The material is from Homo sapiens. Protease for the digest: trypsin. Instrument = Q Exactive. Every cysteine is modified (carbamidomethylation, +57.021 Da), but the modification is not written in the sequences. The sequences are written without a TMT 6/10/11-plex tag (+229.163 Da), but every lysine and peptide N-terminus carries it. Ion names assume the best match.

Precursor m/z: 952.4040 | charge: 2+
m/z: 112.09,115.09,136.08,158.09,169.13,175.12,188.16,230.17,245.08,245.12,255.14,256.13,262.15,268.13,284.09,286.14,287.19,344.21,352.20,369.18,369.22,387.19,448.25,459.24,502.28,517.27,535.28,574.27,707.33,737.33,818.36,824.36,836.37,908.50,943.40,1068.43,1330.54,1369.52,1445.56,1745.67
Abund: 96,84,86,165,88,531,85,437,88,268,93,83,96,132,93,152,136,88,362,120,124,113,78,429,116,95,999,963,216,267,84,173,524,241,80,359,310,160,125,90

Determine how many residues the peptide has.
Residues: 16.

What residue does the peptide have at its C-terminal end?
The residue is arginine (R).

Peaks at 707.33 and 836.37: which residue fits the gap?
The gap amounts to 129.04; the matching residue is glutamate (E) at residue mass 129.04.

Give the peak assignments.
y5 535.28; b4 574.27; y1 175.12; y8 836.37; tag ion 230.17; b3 459.24; b8 1068.43; y12 1330.54; y2-NH3 245.12; b5 737.33; y7 707.33; b6 824.36; y1-NH3 158.09; b11 1369.52; b1 287.19; y13 1445.56; imm R-NH3 112.09; y2 262.15; y5-H2O 517.27; int ED 245.08; b2 344.21; imm Y 136.08; y8-H2O 818.36; precursor-H2O++ 943.40; y4 448.25

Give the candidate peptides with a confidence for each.
GGDDYSEDEGDSSVSR (confidence 0.99)

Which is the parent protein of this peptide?
HAUS augmin-like complex subunit 7 (HAUS7, Q99871), residues 11 to 26.

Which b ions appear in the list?
b1, b2, b3, b4, b5, b6, b8 and b11.